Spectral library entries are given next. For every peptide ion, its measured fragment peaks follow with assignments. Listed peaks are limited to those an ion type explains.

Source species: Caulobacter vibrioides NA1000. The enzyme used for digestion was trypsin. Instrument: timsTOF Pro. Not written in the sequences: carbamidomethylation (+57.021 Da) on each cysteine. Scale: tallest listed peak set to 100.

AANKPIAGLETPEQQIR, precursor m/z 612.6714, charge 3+
288.200: 3 <y(2)>
339.205: 4 <int. PIAG>
353.697: 3 <b(8)-NH3 2+>
362.211: 7 <b(8) 2+>
376.705: 3 <y(6)-H2O 2+>
385.221: 4 <b(4)>
385.707: 13 <y(6) 2+>
436.238: 9 <y(7) 2+>
483.220: 8 <int. PEQQ>
533.795: 10 <b(11) 2+>
544.322: 28 <y(4)>
581.328: 13 <int. PIAGLE>
595.352: 2 <b(6)>
607.001: 7 <prec-NH3 3+>
666.387: 13 <b(7)>
673.362: 21 <y(5)>
717.384: 2 <y(13)-H2O 2+>
717.889: 3 <y(13)-NH3 2+>
723.418: 33 <b(8)>
770.414: 100 <y(6)>
808.500: 3 <a(9)>
836.499: 23 <b(9)>
838.445: 3 <y(15)-H2O 2+>
871.463: 22 <y(7)>
965.541: 14 <b(10)>
982.496: 9 <y(8)-H2O>
1000.506: 6 <y(8)>
1001.515: 7 <y(8) isotope>
1048.561: 3 <b(11)-H2O>
1049.570: 3 <b(11)-NH3>
1152.591: 8 <y(10)-H2O>
Match confidence: 0.99

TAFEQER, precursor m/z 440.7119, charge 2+
240.096: 1 <int. EQ-H2O>
258.110: 3 <int. EQ>
287.131: 2 <y(2)-NH3>
304.158: 4 <y(2)>
320.155: 2 <b(3)>
414.211: 3 <y(3)-H2O>
415.194: 6 <y(3)-NH3>
432.219: 23 <y(3)>
543.254: 6 <y(4)-H2O>
544.237: 4 <y(4)-NH3>
561.263: 47 <y(4)>
691.303: 7 <y(5)-NH3>
708.330: 100 <y(5)>
762.343: 1 <y(6)-NH3>
779.365: 12 <y(6)>
Match confidence: 0.99

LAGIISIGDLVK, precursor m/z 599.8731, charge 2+
242.148: 22 <b(3)>
246.179: 2 <y(2)>
284.196: 2 <int. GII>
286.138: 4 <int. IGD>
327.238: 35 <a(4)>
355.233: 20 <b(4)>
357.212: 1 <y(7)-H2O 2+>
359.264: 3 <y(3)>
371.228: 3 <int. GIIS>
373.171: 4 <int. SIGD>
385.207: 2 <int. GDLV>
399.224: 2 <int. IGDL>
440.322: 5 <a(5)>
468.318: 3 <b(5)>
474.292: 4 <y(4)>
531.313: 21 <y(5)>
537.337: 4 <b(6)-H2O>
555.351: 2 <b(6)>
644.396: 19 <y(6)>
650.420: 1 <b(7)-H2O>
731.428: 84 <y(7)>
826.499: 2 <y(8)-H2O>
844.513: 100 <y(8)>
957.597: 7 <y(9)>
1014.618: 42 <y(10)>
1085.653: 14 <y(11)>
1198.739: 4 <prec>
Match confidence: 0.99